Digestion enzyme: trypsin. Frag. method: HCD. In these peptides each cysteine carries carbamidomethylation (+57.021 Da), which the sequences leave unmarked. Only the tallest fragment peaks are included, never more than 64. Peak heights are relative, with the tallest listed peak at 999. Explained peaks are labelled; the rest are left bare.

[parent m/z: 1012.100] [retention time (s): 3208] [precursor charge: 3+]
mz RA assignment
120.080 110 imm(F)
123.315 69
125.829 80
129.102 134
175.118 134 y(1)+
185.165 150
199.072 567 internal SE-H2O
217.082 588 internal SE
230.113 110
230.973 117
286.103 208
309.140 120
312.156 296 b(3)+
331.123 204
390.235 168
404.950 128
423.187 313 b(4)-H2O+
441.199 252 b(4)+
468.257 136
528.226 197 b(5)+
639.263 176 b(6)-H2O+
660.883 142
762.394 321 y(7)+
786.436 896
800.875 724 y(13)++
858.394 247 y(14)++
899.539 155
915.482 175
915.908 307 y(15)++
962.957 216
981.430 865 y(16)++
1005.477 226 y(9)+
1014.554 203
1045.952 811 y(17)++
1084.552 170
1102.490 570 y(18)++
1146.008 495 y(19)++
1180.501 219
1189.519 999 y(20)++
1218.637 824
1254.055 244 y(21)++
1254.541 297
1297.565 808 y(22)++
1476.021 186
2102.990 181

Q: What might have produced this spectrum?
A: [Gln->pyro-Glu]-QLSESESSLEMDDERYFNEMSAQGLR [90%]